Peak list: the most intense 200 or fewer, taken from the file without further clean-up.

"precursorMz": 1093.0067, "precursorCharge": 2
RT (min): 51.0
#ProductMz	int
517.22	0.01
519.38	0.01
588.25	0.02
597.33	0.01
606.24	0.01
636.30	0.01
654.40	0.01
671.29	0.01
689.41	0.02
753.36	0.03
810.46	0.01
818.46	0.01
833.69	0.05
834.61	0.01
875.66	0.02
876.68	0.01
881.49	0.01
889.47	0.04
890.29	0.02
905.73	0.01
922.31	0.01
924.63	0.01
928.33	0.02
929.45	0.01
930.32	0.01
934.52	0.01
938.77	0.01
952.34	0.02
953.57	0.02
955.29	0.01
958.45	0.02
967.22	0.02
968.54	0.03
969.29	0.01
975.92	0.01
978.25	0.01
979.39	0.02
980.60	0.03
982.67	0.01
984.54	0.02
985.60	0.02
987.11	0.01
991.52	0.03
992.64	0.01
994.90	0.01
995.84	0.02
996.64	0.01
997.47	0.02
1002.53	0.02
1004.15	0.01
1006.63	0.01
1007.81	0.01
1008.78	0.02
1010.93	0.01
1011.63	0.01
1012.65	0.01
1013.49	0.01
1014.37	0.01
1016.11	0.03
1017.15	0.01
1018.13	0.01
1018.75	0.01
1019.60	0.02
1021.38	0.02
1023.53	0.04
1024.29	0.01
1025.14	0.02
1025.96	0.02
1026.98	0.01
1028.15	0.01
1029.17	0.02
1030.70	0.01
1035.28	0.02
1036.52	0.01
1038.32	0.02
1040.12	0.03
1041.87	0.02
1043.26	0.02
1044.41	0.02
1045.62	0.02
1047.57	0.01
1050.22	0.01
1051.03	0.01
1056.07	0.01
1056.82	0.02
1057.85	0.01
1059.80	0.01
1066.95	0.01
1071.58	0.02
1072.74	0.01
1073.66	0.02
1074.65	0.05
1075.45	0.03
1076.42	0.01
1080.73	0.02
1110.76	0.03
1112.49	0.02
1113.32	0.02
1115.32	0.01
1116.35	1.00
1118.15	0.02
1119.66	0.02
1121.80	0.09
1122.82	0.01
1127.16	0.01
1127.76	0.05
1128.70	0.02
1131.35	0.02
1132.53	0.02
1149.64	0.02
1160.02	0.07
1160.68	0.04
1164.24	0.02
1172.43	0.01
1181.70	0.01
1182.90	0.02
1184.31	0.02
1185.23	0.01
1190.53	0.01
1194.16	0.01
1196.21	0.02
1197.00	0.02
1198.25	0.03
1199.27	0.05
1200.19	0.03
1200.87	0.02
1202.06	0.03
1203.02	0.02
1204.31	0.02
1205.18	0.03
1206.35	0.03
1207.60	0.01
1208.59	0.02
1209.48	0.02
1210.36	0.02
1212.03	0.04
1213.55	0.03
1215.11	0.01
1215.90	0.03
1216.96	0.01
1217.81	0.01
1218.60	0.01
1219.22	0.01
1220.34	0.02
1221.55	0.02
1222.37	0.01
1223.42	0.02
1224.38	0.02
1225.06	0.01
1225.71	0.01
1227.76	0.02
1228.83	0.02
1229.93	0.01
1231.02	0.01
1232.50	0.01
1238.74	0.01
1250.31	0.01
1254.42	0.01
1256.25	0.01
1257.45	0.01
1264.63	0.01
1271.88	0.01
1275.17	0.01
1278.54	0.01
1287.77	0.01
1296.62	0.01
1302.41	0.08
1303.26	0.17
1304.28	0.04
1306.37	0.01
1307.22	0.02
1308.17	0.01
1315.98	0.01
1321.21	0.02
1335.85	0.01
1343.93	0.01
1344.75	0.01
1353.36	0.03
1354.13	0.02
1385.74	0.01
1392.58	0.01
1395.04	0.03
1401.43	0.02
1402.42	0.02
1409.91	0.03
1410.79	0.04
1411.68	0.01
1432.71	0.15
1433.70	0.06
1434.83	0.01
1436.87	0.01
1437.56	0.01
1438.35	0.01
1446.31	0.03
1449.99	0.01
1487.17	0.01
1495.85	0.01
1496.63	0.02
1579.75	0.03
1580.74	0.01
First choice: EFEEAFPADFIAEGIDQTR
ID confidence: very likely
Formula: C98H141N23O34; Backbone bonds with an ion: 5 of 18; Species: Equus caballus; Precursor neutral mass: 2183.999 Da
Matched peaks: y6 = 689.41; b6 = 753.36; y8 = 889.47; y8 13C = 890.29; y9-18 = 984.54; y9-18 13C = 985.60; y9 = 1002.53; y13 = 1432.71; y13 13C = 1433.70; y14 = 1579.75; y14 13C = 1580.74

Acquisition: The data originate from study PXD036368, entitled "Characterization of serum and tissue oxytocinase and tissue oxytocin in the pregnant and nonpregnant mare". organism=Equus caballus. Digestion enzyme: trypsin. Instrument for these spectra: Orbitrap Fusion. Low-resolution MS/MS; allow 0.5 m/z on fragment masses.